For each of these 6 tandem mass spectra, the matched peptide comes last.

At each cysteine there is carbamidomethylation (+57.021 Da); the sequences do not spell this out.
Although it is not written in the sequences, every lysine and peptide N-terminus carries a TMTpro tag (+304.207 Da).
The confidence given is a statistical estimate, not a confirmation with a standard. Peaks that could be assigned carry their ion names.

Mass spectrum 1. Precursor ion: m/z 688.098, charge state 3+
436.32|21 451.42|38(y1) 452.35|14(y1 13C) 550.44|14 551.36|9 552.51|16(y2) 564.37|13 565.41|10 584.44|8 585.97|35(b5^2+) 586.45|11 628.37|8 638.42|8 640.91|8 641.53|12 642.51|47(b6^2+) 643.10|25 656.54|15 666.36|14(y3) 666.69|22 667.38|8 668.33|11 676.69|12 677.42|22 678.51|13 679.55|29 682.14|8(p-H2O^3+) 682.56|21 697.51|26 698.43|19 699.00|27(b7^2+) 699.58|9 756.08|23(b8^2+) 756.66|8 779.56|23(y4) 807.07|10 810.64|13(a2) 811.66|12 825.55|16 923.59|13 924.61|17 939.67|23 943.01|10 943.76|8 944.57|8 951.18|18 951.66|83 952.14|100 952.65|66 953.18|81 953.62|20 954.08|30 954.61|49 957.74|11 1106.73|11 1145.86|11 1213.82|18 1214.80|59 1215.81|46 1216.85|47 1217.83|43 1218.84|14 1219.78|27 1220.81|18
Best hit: KTQGFILNTK
P(correct): 90%
Formula: C76[13C]21H163N17[15N]6O24 | Backbone bonds with an ion: 5 of 9 | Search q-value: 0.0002 | Neutral mass: 2061.272 Da | Order not fixed by the main ion series: K1-F5

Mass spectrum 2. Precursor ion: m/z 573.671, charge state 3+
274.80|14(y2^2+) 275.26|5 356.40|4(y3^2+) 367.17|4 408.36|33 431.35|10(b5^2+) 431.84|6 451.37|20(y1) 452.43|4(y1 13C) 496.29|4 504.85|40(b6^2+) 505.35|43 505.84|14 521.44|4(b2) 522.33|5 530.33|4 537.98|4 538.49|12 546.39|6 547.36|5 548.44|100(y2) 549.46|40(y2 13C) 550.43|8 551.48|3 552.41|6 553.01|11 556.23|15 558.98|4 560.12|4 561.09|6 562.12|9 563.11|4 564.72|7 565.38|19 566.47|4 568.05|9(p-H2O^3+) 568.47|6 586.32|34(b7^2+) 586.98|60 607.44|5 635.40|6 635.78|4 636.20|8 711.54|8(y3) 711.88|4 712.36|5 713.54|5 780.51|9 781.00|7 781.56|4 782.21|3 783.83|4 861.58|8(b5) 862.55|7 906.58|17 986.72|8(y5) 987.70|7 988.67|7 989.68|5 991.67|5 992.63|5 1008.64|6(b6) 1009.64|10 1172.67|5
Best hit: ESVLQFYPK
P(correct): 99%
Formula: C69[13C]14H129N13[15N]4O21 | Backbone bonds with an ion: 6 of 8 | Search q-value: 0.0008 | Neutral mass: 1717.991 Da | Order not fixed by the main ion series: E1-S2, V3-L4

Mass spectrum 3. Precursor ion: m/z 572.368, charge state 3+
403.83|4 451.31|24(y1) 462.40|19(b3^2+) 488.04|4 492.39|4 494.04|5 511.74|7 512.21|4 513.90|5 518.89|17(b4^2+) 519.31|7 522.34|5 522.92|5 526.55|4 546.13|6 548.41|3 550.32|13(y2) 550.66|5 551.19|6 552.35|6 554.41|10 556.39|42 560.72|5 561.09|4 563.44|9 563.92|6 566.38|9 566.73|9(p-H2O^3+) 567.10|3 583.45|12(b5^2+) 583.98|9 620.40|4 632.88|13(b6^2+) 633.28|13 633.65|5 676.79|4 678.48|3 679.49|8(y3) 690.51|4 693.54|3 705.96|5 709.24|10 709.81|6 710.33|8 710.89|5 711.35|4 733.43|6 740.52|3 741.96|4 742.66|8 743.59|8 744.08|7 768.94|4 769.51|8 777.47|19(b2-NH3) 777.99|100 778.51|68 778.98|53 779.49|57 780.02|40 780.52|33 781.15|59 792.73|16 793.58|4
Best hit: GKELEVK
P(correct): 90%
Formula: C59[13C]21H138N12[15N]6O21 | Backbone bonds with an ion: 4 of 6 | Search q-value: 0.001 | Neutral mass: 1714.082 Da | Order not fixed by the main ion series: G1-E3

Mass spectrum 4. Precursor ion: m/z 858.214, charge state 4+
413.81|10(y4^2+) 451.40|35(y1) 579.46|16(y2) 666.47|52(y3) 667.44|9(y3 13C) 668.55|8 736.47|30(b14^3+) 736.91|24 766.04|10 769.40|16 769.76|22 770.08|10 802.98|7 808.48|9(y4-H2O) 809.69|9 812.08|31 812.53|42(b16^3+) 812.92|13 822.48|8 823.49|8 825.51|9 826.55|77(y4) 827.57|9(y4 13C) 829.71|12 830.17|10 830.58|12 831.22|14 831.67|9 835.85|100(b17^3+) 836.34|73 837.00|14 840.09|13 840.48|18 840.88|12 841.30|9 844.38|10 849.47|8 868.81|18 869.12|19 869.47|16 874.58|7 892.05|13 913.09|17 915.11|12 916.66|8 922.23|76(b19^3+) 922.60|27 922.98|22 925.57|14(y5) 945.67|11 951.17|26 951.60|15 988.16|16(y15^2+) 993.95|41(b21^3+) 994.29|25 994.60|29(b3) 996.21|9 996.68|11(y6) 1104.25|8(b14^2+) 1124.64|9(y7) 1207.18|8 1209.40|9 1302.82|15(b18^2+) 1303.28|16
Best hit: CKPVNTFVHESLADVQAVCSQK
P(correct): 99%
Formula: C131[13C]21H248N34[15N]6O44S2 | Backbone bonds with an ion: 10 of 21 | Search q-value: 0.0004 | Neutral mass: 3428.827 Da | Order not fixed by the main ion series: C1-P3, V4-F7, V8-D14

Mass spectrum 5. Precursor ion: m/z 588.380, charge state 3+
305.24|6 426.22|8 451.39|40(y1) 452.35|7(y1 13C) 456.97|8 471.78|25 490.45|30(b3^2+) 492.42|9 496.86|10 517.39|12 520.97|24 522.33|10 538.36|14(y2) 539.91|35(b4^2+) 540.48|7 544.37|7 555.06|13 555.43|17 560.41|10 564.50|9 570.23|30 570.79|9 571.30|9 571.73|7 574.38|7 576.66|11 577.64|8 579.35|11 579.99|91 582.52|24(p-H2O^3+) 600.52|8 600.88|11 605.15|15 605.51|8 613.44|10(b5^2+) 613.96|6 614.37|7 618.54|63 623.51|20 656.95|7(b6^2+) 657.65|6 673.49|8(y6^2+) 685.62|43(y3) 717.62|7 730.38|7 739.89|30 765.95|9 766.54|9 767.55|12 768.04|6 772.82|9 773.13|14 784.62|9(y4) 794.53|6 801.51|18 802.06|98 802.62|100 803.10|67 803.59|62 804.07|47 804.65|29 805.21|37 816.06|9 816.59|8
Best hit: LKEVFSK
P(correct): 95%
Formula: C64[13C]21H142N12[15N]6O20 | Backbone bonds with an ion: 5 of 6 | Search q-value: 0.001 | Neutral mass: 1762.118 Da | Order not fixed by the main ion series: K2-E3

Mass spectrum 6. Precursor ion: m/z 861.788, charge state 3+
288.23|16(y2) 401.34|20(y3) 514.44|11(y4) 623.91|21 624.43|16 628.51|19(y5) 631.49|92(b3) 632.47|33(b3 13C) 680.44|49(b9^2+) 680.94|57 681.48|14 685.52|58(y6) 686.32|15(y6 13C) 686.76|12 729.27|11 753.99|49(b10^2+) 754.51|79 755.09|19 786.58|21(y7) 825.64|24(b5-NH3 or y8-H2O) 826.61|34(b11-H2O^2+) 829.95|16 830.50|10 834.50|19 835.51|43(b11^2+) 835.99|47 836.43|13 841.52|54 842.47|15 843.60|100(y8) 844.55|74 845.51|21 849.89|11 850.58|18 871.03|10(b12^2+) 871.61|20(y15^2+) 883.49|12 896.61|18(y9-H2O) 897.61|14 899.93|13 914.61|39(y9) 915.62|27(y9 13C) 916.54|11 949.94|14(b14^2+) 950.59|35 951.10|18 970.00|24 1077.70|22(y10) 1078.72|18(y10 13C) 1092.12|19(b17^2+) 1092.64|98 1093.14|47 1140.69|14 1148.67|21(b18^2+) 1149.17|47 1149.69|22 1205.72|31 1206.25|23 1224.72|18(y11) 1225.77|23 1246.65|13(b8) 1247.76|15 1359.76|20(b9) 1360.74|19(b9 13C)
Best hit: VQVPNCDEIFYAGTGNLLLR
P(correct): 99%
Formula: C109[13C]7H184N28[15N]2O34S | Backbone bonds with an ion: 13 of 19 | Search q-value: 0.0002 | Neutral mass: 2582.342 Da | Order not fixed by the main ion series: V1-V3, P4-N5, C6-E8, L19-R20

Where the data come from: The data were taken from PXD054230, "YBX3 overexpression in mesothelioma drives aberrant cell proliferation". Organism of origin: Homo sapiens. The study examines changes in RNA-binding proteins in malignant pleural mesothelioma using orthogonal organic phase separation (OOPS). Interfaces (RNA-bound proteins) and inputs (total proteome) of three patient-derived mesothelioma cell lines and healthy primary control cells grown under standard conditions were TMT-multiplexed and analysed, with each deposited result covering all cell lines. Recorded for this sample: material: cultured cells; extract: OOPS interface (RNA-bound proteins); mixed conditions: mesothelioma patient-derived cell lines 7T, 8T, 13T and healthy primary control cells. The sample was digested using trypsin. Note that the data were acquired on Orbitrap Fusion Lumos with CID fragmentation. The fragment scans are low resolution (about ±0.5 m/z).